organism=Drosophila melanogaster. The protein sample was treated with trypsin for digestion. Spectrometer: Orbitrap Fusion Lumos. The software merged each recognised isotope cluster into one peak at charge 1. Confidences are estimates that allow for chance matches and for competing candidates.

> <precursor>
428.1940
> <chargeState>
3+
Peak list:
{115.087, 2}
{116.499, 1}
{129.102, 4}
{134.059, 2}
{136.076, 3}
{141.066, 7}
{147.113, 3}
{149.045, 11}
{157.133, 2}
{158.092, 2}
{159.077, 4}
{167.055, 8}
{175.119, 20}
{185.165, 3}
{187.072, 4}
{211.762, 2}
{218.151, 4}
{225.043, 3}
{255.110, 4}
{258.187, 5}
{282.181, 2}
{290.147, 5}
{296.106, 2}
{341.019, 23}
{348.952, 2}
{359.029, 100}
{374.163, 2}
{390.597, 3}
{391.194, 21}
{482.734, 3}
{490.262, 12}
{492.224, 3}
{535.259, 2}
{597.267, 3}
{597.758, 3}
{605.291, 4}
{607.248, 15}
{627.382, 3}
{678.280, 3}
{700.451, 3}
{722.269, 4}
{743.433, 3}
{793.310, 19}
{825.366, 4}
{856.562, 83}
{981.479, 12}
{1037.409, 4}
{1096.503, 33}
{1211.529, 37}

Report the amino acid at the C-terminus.
R, that is, arginine.

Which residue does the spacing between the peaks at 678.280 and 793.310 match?
The difference is 115.030, which corresponds to aspartate (D), residue mass 115.027.

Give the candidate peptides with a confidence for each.
* ADDRYGDVTDR, probability 0.99

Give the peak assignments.
ion	m/z
y_10+	1211.53
y_9+	1096.50
y_3+	391.19
y_1+	175.12
b_7+	793.31
y_8+	981.48
y_4+	490.26
y_2+	290.15
b_2+	187.07
y_7+	825.37
a_2+	159.08
y_5+	605.29
y_10-NH3++	597.76
y_10-H2O++	597.27
Y immonium	136.08
internal DRYG	492.22
y_8-NH3++	482.73
b_6+	678.28
y_1-NH3+	158.09
y_3-NH3+	374.16

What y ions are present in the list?
y1, y2, y3, y4, y5, y7, y8, y9 and y10.